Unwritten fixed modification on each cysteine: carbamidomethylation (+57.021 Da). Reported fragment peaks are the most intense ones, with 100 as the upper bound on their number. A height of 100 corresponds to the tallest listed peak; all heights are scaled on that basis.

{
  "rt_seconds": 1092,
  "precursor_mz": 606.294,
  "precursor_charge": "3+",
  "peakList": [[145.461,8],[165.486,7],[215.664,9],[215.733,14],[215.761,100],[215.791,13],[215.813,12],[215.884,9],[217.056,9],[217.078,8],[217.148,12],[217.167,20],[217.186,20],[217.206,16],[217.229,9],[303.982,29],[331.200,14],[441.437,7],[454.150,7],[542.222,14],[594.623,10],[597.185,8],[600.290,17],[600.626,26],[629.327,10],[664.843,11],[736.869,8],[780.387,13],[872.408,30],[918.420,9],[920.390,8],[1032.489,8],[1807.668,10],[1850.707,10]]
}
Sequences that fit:
1) QESGSAGSIKPSGGQDPSK, high, 90%
Mods: none; Molecular formula: C73H121N23O31; Calculated monoisotopic mass: 1815.8599 Da; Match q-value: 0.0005; Taxon: Danio rerio; Measured neutral mass: 1815.860 Da; Order not shown by the fragments: Q1-E2, G4-S5, G7-K10, P11-D16, P17-K19
Annotated peaks: {"331.200": "y3", "872.408": "y9", "629.327": "y13 2+", "664.843": "y14 2+", "736.869": "y16 2+", "780.387": "y17 2+", "542.222": "b6-H2O", "600.290": "prec-H2O 3+", "600.626": "prec-NH3 3+"}

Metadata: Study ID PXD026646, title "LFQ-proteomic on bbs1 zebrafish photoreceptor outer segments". Source species: Danio rerio. Sample details: material: photoreceptor outer segments (retina); genotype: bbs1 knockout; time: adult, 5 months; extract: sucrose gradient enriched outer segments. Protease: trypsin. Recorded with HCD fragmentation (instrument: Q Exactive HF).